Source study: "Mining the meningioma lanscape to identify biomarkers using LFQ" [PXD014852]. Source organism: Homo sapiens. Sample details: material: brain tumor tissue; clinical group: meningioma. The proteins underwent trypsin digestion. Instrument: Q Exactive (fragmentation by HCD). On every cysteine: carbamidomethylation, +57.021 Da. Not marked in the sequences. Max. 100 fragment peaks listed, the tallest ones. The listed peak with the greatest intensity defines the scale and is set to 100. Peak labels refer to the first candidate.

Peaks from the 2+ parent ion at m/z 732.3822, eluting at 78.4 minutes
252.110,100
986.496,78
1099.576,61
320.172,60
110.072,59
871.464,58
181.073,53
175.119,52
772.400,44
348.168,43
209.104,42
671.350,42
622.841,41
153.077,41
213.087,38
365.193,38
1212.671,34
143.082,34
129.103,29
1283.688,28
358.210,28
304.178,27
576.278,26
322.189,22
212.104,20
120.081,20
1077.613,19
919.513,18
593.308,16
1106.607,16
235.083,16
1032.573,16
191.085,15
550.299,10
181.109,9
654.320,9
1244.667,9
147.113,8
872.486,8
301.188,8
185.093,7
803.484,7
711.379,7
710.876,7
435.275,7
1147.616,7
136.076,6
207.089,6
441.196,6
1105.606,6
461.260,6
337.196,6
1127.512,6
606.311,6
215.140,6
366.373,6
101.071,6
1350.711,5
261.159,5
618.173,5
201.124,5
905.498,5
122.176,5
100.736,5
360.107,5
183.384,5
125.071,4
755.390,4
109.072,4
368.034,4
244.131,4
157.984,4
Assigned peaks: 175.12 -> y1 +R, 671.35 -> y6, 772.40 -> y7 +T, 871.46 -> y8 +V, 986.50 -> y9 +D, 1099.58 -> y10 +L, 550.30 -> y10 2+, 1212.67 -> y11 +L, 1283.69 -> y12 +A, 181.07 -> b1 +[Carbamyl]-H, 252.11 -> b2 +A, 365.19 -> b3 +L, 593.31 -> b5 +LD, 654.32 -> y6-NH3, 153.08 -> a1, 337.20 -> a3, 201.12 -> int. VT, 212.10 -> int. PN, 110.07 -> imm H
Top candidate: [Carbamyl]-HALLDVTPNAVDR - 0.90
PTMs: carbamylation on the N-terminus; Elemental formula: C62H102N20O21; Monoisotopic mass: 1462.7528 Da; Matched intensity: 51%; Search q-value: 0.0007